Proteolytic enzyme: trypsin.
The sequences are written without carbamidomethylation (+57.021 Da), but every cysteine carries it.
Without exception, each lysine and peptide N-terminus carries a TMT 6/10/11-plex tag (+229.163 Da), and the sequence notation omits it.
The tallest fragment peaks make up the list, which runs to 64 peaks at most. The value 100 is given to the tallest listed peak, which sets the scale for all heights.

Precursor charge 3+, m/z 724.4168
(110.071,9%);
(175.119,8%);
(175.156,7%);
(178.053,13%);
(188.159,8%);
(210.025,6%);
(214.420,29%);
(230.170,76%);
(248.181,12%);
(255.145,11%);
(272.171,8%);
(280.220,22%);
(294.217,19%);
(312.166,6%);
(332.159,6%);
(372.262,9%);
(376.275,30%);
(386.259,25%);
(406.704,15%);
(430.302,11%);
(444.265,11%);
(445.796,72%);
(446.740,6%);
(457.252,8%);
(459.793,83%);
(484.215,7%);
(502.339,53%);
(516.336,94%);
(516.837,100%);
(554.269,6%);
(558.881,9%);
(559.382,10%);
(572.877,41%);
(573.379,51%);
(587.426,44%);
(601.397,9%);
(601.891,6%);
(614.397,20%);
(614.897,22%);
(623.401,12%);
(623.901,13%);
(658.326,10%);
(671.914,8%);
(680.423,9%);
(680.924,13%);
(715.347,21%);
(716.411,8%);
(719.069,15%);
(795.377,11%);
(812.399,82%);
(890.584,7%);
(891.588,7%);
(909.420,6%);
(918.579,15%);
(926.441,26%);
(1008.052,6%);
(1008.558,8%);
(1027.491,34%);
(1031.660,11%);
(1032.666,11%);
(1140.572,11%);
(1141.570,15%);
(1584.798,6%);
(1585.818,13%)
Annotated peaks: 175.119 is y1; 272.171 is y2; 457.252 is y4; 658.326 is y6; 715.347 is y7; 812.399 is y8; 406.704 is y8++; 926.441 is y9; 1027.491 is y10; 1140.572 is y11; 1584.798 is y15; 587.426 is b1; 294.217 is b1++; 386.259 is b3++; 918.579 is b4; 459.793 is b4++; 1031.660 is b5; 516.336 is b5++; 572.877 is b6++; 623.401 is b7++; 680.423 is b8++; 255.145 is y2-NH3; 312.166 is y3-NH3; 554.269 is y5-NH3; 795.377 is y8-NH3; 909.420 is y9-NH3; 614.397 is b7-H2O++; 671.914 is b8-NH3++; 890.584 is a4; 332.159 is int PSF; 484.215 is int PGSNQ; 230.170 is intact tag; 516.837 is b5++ isotope; 573.379 is b6++ isotope; 614.897 is b7-H2O++ isotope; 623.901 is b7++ isotope; 680.924 is b8++ isotope; 891.588 is a4 isotope; 1032.666 is b5 isotope; 1141.570 is y11 isotope
Putative IDs: {"KPSFLITNPGSNQGPR": "confident"}
Mods: only the fixed ones
Calculated mass: 2170.2264 Da
Error: +1.0 ppm
Matched intensity: 72%
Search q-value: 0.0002
Order not fixed by the main ion series: P2-S3, S11-N12, Q13-G14